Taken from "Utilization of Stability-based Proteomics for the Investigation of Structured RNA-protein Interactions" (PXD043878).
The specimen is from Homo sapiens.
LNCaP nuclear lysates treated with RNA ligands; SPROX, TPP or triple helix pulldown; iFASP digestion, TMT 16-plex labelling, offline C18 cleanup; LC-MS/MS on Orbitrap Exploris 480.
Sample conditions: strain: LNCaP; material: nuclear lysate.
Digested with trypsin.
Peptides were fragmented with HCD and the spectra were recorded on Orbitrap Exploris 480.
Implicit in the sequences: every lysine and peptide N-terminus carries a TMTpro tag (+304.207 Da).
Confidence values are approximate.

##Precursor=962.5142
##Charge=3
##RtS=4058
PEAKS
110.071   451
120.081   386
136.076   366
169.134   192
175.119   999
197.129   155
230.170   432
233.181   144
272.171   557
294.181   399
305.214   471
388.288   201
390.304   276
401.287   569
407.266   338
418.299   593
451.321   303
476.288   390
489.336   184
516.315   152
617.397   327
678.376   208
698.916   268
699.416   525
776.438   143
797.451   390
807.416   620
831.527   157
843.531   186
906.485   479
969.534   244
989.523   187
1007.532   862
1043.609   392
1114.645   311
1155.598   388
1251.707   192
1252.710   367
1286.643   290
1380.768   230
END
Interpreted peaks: 175.119 y1 | 272.171 y2 | 797.451 y7 | 969.534 y9 | 1155.598 y11 | 1286.643 y12 | 678.376 b4 | 807.416 b5 | 906.485 b6 | 1007.532 b7 | 989.523 b7-H2O | 294.181 int(PPV) | 407.266 int(PPVL) | 305.214 intact tag
Peptide call: TNSAEVTPPVLSVMGEATPVSIEPR (prob. 0.90)
Chemical formula: C119[13C]7H210N30[15N]2O42S | Explained intensity: 45% | Cleavages seen: 10 of 24 | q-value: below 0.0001 | Order not fixed by the main ion series: T1-A4, P8-V13, G15-E16, A17-T18, P19-E23